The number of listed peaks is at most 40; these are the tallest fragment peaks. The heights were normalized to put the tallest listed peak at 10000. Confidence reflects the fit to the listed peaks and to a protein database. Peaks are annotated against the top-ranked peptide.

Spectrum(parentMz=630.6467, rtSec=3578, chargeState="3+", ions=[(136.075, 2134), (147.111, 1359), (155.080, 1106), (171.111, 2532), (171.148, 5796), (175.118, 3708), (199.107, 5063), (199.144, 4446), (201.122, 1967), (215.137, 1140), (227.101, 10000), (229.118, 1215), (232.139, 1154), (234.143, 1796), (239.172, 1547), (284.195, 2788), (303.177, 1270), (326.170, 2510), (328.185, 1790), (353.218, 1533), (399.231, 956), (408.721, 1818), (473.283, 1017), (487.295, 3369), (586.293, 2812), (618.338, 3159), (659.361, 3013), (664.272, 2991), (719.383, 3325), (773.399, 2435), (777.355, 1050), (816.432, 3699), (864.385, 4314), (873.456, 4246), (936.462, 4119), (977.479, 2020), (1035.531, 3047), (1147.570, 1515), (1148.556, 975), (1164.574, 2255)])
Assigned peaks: 175.12 is y1; 487.30 is y4; 618.34 is y5; 719.38 is y6; 816.43 is y7; 408.72 is y7++; 873.46 is y8; 199.14 is b2; 328.19 is b3; 399.23 is y3-NH3; 171.15 is a2
Peptide: VVELSDTDSAGPTMAQIR - 0.90
Modifications: none; Intensity explained: 34%; Protein match: DNA polymerase III subunit gamma/tau (dnaX, A0A0K2G706); Location: 531-548; Species: Nitrospira moscoviensis
Looks chimeric with: IGLLSIGEEDSK (2+, m/z 630.84): 147.11 is y1; 171.11 is b2; 234.14 is y2; 284.20 is b3; 664.27 is y6; 777.36 is y7; 864.39 is y8; 977.48 is y9

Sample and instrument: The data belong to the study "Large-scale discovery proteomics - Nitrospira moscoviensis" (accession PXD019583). Species: Nitrospira moscoviensis. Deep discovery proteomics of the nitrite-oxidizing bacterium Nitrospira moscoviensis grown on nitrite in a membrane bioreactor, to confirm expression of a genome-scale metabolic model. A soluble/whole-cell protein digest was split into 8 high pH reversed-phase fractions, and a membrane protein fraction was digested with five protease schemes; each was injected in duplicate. Peptides were produced with trypsin as the protease. MS/MS acquired on Q Exactive.